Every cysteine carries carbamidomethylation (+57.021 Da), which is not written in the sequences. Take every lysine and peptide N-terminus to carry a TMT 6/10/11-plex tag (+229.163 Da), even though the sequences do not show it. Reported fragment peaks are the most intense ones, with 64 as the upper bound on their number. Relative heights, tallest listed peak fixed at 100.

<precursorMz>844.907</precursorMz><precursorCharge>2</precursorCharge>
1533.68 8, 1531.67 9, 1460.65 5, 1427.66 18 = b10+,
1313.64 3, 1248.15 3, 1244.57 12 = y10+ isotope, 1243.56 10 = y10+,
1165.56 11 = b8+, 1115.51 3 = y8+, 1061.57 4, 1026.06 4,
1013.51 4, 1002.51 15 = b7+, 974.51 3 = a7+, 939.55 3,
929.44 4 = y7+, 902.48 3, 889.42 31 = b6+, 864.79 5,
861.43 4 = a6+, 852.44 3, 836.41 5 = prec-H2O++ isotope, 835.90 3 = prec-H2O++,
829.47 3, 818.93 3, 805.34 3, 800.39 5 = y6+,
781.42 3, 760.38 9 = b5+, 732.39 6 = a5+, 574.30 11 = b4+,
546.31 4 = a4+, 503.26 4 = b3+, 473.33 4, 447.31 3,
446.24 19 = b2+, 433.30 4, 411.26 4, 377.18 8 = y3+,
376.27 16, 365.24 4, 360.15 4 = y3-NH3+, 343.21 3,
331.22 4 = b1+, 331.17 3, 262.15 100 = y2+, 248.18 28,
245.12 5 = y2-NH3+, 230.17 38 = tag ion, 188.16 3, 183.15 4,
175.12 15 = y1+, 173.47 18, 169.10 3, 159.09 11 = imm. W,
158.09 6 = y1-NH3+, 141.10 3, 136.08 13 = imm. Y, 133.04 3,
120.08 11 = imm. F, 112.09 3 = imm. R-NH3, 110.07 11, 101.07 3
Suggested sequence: TDGAWELYFN[+0.9840]SR - 0.99
PTMs: deamidation on N10; Theoretical neutral mass: 1687.8045 Da; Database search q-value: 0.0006; Protein match: Nuclease-like protein (CTHT_0061690, G0SFD8); Neutral mass: 1687.799 Da; Order taken from the database: none

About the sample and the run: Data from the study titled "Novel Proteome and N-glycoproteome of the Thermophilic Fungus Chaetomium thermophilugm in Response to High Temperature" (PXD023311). Sample organism: Thermochaetoides thermophila. Sample conditions: strain: CGMCC 3.17990; material: mycelium; medium: CCM medium; time: 3 days growth; temperature: 30, 50 and 55 °C mixed in one TMT set; fraction: 13. Digestion was done with trypsin. Mass spectrometer: Q Exactive Plus. Fragmentation method: HCD.